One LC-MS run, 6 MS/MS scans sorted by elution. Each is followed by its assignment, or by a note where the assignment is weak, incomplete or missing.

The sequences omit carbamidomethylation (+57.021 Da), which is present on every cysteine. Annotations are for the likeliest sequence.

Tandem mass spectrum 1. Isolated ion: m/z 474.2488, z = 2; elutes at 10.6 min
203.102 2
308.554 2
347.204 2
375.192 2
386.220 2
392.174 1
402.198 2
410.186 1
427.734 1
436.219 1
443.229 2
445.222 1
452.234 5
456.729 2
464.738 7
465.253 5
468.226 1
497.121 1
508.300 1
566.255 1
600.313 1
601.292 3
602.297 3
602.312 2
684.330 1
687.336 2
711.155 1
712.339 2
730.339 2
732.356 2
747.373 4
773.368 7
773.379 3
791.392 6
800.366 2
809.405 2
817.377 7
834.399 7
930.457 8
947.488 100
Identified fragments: y6 at 747.37, y7 +S at 834.40, b7 at 773.38, y5-18 at 600.31, y6-17 at 730.34, y7-17 at 817.38, prec at 947.49
Putative peptide: LSEETGRR
Assignment confidence: 80%
Also possible: none close

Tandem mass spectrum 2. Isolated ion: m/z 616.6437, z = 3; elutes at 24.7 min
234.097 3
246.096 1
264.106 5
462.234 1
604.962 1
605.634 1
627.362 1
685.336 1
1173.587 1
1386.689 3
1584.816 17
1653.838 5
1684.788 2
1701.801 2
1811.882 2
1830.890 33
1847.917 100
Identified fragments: y3 +WEK at 462.23, y14 at 1584.82, y15 +S[-18.0106] at 1653.84, b3 +GHS[-18.0106] at 264.11, b12 at 1173.59, b14 +VN at 1386.69, b16 +WE at 1701.80, b3-18 at 246.10, b14-17(2+) at 685.34, b16-17 at 1684.79, prec at 1847.92
Putative peptide: GHS[-18.0106]AASQIRPGEVNWEK
Assignment confidence: 30%
Also possible: none close

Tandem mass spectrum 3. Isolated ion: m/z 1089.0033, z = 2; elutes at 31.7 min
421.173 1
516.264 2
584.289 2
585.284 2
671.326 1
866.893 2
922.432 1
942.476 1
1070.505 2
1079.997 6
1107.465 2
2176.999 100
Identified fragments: y4 at 516.26, y8 at 942.48, y16(2+) at 922.43, b5 at 584.29, b6 +S at 671.33, b10 at 1107.47, prec-18(2+) at 1080.00, prec at 2177.00
Putative peptide: MTTIHSYTGDQPTLDTMHK
Assignment confidence: 90%
Also possible: none close
Molecular formula: C92H145N25O32S2
Calculated monoisotopic mass: 2175.9929 Da
Protein match: Glyceraldehyde 3-phosphate dehydrogenase (CCNA_03358, A0A0H3CEP3)
Termini: one end was not made by the enzyme
Order not fixed by the main ion series: M1-T3, I4-H5, Y7-D10, P12-D15, T16-K19

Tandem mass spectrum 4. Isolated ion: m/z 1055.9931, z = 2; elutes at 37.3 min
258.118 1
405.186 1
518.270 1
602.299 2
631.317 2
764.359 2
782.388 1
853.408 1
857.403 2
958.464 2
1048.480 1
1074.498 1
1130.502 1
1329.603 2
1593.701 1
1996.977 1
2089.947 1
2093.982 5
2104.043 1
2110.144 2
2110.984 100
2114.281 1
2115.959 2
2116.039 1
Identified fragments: nothing assigned
Putative peptide: no reliable match

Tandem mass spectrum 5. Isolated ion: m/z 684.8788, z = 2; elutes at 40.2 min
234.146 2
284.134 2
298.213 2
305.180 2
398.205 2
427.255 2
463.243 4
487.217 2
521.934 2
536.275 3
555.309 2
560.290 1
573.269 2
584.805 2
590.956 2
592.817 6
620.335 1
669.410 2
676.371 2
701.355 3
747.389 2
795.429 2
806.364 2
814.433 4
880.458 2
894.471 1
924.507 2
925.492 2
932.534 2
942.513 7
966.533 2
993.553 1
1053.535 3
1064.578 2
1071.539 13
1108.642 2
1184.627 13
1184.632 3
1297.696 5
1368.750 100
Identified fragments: nothing assigned
Putative peptide: unassigned

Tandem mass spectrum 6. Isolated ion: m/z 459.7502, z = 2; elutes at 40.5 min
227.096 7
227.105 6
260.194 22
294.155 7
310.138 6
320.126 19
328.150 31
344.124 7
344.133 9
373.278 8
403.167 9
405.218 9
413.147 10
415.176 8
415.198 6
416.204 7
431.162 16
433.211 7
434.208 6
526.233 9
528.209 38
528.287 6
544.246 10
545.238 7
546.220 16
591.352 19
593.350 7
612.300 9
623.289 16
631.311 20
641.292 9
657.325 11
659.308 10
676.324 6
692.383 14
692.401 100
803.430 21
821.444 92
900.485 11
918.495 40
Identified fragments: y2 +LK at 260.19, y3 +L at 373.28, y5 +MS at 591.35, y6 +T at 692.40, y7 +E at 821.44, b2 +PE at 227.11, b3 +T at 328.15, b5 +MS at 546.22, b6 +L at 659.31, y7-18 at 803.43, b3-18 at 310.14, b5-18 at 528.21, b6-18 at 641.29, a6 at 631.31, prec at 918.50, TMS internal at 320.13, TMSL internal at 433.21
Putative peptide: PETMSLLK
Assignment confidence: 99%
Also possible: none close
Molecular formula: C40H71N9O13S
Calculated monoisotopic mass: 917.4892 Da
Protein match: Magnesium and cobalt efflux protein corC-like protein (CCNA_00369, A0A0H3C5Q3)
Termini: one end was not made by the enzyme
Order not fixed by the main ion series: M4-S5, L7-K8

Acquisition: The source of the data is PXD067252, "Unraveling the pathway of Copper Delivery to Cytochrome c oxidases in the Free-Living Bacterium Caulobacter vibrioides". Sample from Caulobacter vibrioides NA1000. The study examines how Caulobacter vibrioides delivers copper to its aa3-type and cbb3-type cytochrome c oxidases, including the roles of the FixI ATPase, the PccA chaperone, CtaG and the outer membrane receptor TccA. Label-free proteomics compared whole-cell proteomes of wild type and Cu-trafficking or oxidase mutants, and of cells grown aerobically or microaerobically in PYE medium. Sample conditions: strain: NA1000; material: whole cells. The digest was prepared with trypsin. Instrument | timsTOF Pro.